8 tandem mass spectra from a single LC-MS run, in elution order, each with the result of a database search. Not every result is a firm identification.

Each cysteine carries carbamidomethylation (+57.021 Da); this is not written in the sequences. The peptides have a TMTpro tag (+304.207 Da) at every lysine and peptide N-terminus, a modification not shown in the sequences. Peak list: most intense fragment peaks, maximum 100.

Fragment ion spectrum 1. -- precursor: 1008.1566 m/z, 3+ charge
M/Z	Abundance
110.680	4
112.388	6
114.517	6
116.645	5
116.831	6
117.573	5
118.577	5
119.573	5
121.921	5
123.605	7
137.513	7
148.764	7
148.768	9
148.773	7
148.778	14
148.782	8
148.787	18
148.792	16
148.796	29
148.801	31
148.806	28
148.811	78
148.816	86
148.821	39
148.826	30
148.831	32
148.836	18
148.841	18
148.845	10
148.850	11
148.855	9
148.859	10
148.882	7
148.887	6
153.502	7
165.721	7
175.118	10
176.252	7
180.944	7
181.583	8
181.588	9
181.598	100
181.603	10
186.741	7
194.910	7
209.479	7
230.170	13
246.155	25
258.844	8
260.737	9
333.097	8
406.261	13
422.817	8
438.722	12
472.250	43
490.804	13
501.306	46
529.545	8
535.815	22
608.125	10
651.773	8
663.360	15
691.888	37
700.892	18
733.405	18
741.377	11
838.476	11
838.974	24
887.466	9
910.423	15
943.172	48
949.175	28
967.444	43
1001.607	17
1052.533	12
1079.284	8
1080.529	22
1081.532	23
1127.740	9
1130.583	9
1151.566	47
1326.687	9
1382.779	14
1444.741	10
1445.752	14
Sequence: TQESCGIAPLT[+79.9663]PSQS[+79.9663]PKPEAR - 95%
Labelled peaks: b8 = 1151.57, y6++ = 501.31, y4 = 472.25, b6 = 967.44, y10-H3PO4++ = 691.89, y2 = 246.16, b7 iso1 = 1081.53, y7-H3PO4++ = 535.82, b7 = 1080.53, y6 = 1001.61, b3 = 663.36, b5 = 910.42, y10-H3PO4 = 1382.78, b11-H3PO4 iso1 = 1445.75, b1 = 406.26, a7 = 1052.53, b11-H3PO4 = 1444.74, y1 = 175.12, y13-H3PO4++ = 887.47

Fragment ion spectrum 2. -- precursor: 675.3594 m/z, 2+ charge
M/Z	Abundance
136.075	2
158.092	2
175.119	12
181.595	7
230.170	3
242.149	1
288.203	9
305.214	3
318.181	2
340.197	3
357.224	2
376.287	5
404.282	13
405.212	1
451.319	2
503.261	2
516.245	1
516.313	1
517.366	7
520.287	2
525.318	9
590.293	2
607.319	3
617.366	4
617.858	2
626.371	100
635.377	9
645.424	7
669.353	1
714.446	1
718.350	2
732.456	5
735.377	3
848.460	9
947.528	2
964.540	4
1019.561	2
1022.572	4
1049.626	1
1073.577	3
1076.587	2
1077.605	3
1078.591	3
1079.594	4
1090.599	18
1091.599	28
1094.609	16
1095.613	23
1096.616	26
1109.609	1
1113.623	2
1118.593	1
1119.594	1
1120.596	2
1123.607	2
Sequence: VIQSYS[+79.9663]IR - 99%
Labelled peaks: prec-H3PO4++ = 626.37, b1 = 404.28, y1 = 175.12, y7-H3PO4 = 848.46, y2 = 288.20, b3 = 645.42, b2 = 517.37, b4 = 732.46, a1 = 376.29, b6-H3PO4 = 964.54, tag ion = 305.21, y6-H3PO4 = 735.38, y5-H3PO4 = 607.32, imm(Y) = 136.08, y3-H3PO4 = 357.22, y4-H3PO4 = 520.29, y1-NH3 = 158.09, b4-H2O = 714.45, internal IQ = 242.15

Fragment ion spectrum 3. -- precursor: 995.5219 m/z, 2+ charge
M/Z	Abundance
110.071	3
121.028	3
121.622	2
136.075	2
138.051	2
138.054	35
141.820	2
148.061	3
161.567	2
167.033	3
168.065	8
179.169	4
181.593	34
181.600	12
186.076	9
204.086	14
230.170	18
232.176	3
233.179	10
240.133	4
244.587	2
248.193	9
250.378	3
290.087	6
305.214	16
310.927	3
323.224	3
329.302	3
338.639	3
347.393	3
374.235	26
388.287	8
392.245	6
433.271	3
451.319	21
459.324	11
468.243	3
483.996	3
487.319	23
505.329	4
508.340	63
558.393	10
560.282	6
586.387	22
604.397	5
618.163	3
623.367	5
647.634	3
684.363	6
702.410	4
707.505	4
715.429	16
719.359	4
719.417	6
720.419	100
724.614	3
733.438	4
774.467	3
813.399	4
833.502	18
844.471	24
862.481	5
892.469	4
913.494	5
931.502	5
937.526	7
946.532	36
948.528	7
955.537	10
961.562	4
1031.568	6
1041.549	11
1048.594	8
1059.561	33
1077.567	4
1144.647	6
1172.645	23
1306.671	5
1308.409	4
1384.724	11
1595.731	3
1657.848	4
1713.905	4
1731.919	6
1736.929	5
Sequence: S[+79.9663]LVEESQLPDGK - 99%
Labelled peaks: y4 = 720.42, y2 = 508.34, prec-H3PO4++ = 946.53, b7-H3PO4 = 1059.56, b5-H3PO4 = 844.47, b8-H3PO4 = 1172.65, b2-H3PO4 = 487.32, b3-H3PO4 = 586.39, y1 = 451.32, y5 = 833.50, tag ion = 305.21, b4-H3PO4 = 715.43, b10-H3PO4 = 1384.72, y7 = 1048.59, b3 = 684.36, y7-NH3 = 1031.57, b6-H3PO4 = 931.50, y9 = 1306.67, y3 = 623.37, b4 = 813.40, y6 = 961.56, y4-H2O = 702.41

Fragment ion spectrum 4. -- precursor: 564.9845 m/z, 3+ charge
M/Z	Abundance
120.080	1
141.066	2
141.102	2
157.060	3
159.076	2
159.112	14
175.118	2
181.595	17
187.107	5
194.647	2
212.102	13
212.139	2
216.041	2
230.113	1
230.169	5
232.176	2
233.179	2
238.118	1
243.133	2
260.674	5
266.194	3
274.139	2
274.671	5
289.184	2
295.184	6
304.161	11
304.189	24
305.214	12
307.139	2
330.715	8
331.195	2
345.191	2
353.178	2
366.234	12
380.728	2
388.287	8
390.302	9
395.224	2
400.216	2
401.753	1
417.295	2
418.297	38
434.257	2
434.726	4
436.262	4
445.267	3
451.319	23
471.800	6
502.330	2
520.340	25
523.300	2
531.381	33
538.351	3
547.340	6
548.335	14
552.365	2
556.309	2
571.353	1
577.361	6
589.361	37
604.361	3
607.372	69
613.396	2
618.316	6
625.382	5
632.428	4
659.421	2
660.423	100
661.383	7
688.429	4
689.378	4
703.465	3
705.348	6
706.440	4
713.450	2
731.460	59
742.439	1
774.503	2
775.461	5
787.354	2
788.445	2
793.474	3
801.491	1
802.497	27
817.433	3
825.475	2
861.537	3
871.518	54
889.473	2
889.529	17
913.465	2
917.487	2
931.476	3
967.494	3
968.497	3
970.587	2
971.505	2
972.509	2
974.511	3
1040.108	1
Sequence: LLEAASVSS[+79.9663]K - 99%
Labelled peaks: b3 = 660.42, y3-H3PO4 = 607.37, b4 = 731.46, b6-H2O = 871.52, b1 = 418.30, b2 = 531.38, b5 = 802.50, y2-H3PO4 = 520.34, y3-H3PO4++ = 304.19, y1 = 451.32, b6 = 889.53, internal SV-CO = 159.11, internal AAS-H2O = 212.10, tag ion = 305.21, a1 = 390.30, y3 = 705.35, y2 = 618.32, y2-H3PO4++ = 260.67, internal SV = 187.11, a3 = 632.43, y4-H3PO4 = 706.44, a6 = 861.54, y5-H3PO4 = 793.47, a4 = 703.47, b7-H2O = 970.59, a5 = 774.50, b4-H2O = 713.45, internal AS-H2O = 141.07, internal SVS = 274.14, internal LE = 243.13, internal AS = 159.08, y3++ = 353.18, internal AAS = 230.11

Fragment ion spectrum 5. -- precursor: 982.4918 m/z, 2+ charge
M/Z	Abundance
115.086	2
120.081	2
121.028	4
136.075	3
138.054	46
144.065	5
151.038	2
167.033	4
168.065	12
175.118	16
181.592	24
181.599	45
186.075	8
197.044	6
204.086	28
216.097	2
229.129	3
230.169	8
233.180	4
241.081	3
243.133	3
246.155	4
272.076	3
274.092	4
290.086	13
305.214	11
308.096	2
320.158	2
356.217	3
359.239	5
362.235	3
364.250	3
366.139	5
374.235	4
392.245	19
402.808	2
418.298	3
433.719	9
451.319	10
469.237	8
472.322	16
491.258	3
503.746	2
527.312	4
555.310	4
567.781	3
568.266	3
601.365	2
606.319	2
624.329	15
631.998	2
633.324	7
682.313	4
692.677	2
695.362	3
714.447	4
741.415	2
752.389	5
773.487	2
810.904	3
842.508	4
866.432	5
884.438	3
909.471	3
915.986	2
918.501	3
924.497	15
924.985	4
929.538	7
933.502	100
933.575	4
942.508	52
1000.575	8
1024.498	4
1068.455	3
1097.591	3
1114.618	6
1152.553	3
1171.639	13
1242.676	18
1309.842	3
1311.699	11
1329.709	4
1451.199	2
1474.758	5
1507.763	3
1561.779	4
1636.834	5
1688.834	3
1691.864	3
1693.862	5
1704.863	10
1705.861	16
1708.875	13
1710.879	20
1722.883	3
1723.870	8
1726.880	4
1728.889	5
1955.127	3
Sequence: SYS[+79.9663]AGNASQLELLAR - 99%
Labelled peaks: prec-H3PO4++ = 933.50, b1 = 392.25, y12 = 1242.68, y1 = 175.12, y4 = 472.32, b3-H3PO4 = 624.33, y11 = 1171.64, y13-H3PO4 = 1311.70, tag ion = 305.21, y9 = 1000.58, y8 = 929.54, y10 = 1114.62, b6-H3PO4 = 866.43, y14-H3PO4 = 1474.76, y3 = 359.24, b5-H3PO4 = 752.39, y7 = 842.51, y6 = 714.45, y2 = 246.16, a2 = 527.31, b2 = 555.31, b8-H3PO4 = 1024.50, b4-H3PO4 = 695.36, imm(Y) = 136.08, b12-H3PO4 = 1507.76, y10-NH3 = 1097.59, y2-NH3 = 229.13, internal LEL = 356.22, b9-H3PO4 = 1152.55, a1 = 364.25, y5 = 601.37

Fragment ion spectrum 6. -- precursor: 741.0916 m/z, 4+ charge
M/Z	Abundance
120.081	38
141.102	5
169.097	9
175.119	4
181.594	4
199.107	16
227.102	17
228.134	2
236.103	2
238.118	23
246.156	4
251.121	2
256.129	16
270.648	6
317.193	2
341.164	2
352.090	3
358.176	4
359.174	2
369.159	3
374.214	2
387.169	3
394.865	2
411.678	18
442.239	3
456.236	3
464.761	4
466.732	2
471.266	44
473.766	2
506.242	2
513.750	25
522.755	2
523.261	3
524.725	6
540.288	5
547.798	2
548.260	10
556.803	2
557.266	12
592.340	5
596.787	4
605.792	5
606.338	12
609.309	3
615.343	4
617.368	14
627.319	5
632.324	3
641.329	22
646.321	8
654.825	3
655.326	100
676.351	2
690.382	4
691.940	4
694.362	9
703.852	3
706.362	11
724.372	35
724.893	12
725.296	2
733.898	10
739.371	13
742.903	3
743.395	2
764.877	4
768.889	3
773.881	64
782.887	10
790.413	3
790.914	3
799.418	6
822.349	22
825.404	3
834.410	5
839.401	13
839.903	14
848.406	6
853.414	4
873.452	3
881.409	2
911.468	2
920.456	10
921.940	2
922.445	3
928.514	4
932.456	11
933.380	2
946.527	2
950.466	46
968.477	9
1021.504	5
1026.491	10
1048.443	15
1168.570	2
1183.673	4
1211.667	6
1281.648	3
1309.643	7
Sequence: SRS[+79.9663]PVDSPVPASMFAPEPSS[+79.9663]PGAAR - 90%; S[+79.9663]RSPVDSPVPASMFAPEPSS[+79.9663]PGAAR - 5%
The doubt is over which residue is modified.
Labelled peaks, assuming the first: b9++ = 655.33, b12-H2O++ = 773.88, y10-H3PO4 = 950.47, y5 = 471.27, imm(F) = 120.08, y8-H3PO4 = 724.37, b6++ = 513.75, internal PAS-H2O = 238.12, y8 = 822.35, y8++ = 411.68, internal PE = 227.10, internal PE-CO = 199.11, internal PAS = 256.13, y10 = 1048.44, b13-H2O++ iso1 = 839.90, b3-H3PO4 = 617.37, b11++ = 739.37, b13-H2O++ = 839.40, b9-H3PO4++ = 606.34, b7++ = 557.27, b12++ = 782.89, b12-H3PO4++ = 733.90, b7-H2O++ = 548.26, b6 = 1026.49, internal PA = 169.10, b9-H2O++ = 646.32, b9 = 1309.64, y10++ = 524.73, y6-H3PO4++ = 270.65, b9-H3PO4 = 1211.67, b13-H3PO4++ = 799.42, b13++ = 848.41, internal PA-CO = 141.10, y11-H3PO4 = 1021.50, y6-H3PO4 = 540.29, b8++ = 605.79, y7-H3PO4 = 627.32, y2 = 246.16, b6-H3PO4++ = 464.76, y1 = 175.12, b3++ = 358.18, b8-H2O++ = 596.79, y9-H3PO4 = 853.41, b6-H3PO4 = 928.51, b11-H3PO4++ = 690.38, a9 = 1281.65, internal PASM = 387.17, b5++ = 456.24, b14++ iso1 = 922.45, b10++ = 703.85, internal PSS[+79.9663] = 352.09, y12-H3PO4 = 1168.57, y7 = 725.30, y9-H2O = 933.38, y3 = 317.19, b5 = 911.47, b8-H3PO4++ = 556.80, b14++ = 921.94, y4 = 374.21

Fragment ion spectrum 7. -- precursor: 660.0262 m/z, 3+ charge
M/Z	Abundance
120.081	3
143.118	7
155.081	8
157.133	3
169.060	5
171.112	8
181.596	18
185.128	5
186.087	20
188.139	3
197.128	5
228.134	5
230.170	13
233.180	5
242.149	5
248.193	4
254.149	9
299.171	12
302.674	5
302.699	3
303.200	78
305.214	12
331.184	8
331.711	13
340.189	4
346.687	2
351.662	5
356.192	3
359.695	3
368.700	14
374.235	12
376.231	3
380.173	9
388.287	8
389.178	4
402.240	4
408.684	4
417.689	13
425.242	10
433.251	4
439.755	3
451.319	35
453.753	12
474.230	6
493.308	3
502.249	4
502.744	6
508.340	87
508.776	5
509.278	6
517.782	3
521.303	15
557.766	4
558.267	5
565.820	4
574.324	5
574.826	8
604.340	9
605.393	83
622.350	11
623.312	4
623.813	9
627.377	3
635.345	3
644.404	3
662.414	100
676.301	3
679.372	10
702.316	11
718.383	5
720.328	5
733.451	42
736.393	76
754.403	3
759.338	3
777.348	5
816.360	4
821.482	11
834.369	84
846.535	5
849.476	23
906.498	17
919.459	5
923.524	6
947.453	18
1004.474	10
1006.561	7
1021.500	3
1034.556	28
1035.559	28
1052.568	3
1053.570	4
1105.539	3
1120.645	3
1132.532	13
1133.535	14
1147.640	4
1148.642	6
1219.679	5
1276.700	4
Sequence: S[+79.9663]FTGGLGQLAGPGK - 99%
Labelled peaks: y4 = 662.41, y2 = 508.34, b5 = 834.37, y3 = 605.39, y3++ = 303.20, b5-H3PO4 = 736.39, y5 = 733.45, y1 = 451.32, b8-H3PO4 iso1 = 1035.56, b8-H3PO4 = 1034.56, b6-H3PO4 = 849.48, internal GQ = 186.09, b6 = 947.45, b7-H3PO4 = 906.50, b2-H3PO4 = 521.30, b8 iso1 = 1133.54, b8 = 1132.53, y4++ = 331.71, internal LGQ = 299.17, tag ion = 305.21, b3-H2O = 702.32, b3-H3PO4 = 622.35, b7 = 1004.47, b4-H3PO4 = 679.37, internal GL = 171.11, internal GP = 155.08, internal GL-CO = 143.12, a6 = 919.46, internal GGL = 228.13, y6 = 846.54, b4 = 777.35, internal LA = 185.13, b3 = 720.33, internal QL = 242.15, b5-H2O = 816.36, b9-H3PO4 = 1147.64, b4-H2O = 759.34, y4-H2O = 644.40, imm(F) = 120.08, internal GLGQ = 356.19, internal LA-CO = 157.13

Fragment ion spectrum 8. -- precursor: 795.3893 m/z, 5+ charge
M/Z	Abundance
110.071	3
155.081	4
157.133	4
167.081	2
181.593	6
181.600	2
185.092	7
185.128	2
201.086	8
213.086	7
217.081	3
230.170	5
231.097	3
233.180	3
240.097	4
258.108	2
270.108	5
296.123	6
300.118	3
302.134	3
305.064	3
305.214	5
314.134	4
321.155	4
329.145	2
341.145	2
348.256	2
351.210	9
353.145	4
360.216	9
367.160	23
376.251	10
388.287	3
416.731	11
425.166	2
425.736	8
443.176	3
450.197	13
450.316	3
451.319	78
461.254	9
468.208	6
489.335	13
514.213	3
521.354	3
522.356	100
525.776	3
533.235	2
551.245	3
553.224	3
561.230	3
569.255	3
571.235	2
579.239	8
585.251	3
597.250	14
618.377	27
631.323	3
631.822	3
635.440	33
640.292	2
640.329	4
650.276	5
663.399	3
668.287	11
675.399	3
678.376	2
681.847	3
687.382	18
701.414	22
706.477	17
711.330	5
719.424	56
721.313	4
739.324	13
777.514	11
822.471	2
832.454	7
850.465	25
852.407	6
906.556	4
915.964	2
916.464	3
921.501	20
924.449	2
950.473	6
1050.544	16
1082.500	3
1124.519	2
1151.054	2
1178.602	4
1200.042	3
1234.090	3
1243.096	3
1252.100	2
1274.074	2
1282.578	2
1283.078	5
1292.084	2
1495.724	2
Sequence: ALETMAEQTTDVVHS[+79.9663]PSTDTTPGPDTEAALAK - 80%; ALETMAEQTTDVVHSPSTDTT[+79.9663]PGPDTEAALAK - 5%
The doubt is over which residue is modified.
Labelled peaks, assuming the first: y2 = 522.36, y1 = 451.32, b4 = 719.42, y3 = 635.44, b3 = 618.38, b5 = 850.47, internal PGPD = 367.16, b4-H2O = 701.41, b6 = 921.50, y11++ = 687.38, y4 = 706.48, b7 = 1050.54, internal PGPDTE = 597.25, b2 = 489.34, y5 = 777.51, b1 = 376.25, internal AE = 201.09, internal PS = 185.09, internal PD = 213.09, b5-H2O = 832.45, internal PDT-H2O = 296.12, b15-H3PO4++ = 950.47, internal PGPDT = 468.21, tag ion = 305.21, internal GPD = 270.11, internal AL-CO = 157.13, internal EQ-H2O = 240.10, internal PG = 155.08, internal PDT = 314.13, b8 = 1178.60, y6 = 906.56, internal PDTE = 443.18, imm(H) = 110.07, internal TD = 217.08, b14++ iso1 = 916.46, internal PDTEA = 514.21, b17-H2O++ = 1082.50, internal ET = 231.10, internal TEA = 302.13, internal HS[+79.9663] = 305.06, internal PDTEAA = 585.25, internal AEQ = 329.15, a5 = 822.47, internal AL = 185.13, b21-NH3++ = 1292.08, b11 = 1495.72, internal EQ = 258.11, b14++ = 915.96, a1 = 348.26, internal PS-H2O = 167.08, y11-H2O++ = 678.38

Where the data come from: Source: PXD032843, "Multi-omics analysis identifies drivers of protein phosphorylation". Sample: Mus musculus. The sample: strain: Collaborative Cross strains (mixed in multiplex); material: heart; treatment: fasted 6 hours; extract: Fe-NTA phosphopeptide enrichment; multiplexed samples: male and female mice of 58 Collaborative Cross strains plus pooled reference. Protease for the digest: trypsin. Fragmentation was carried out by HCD.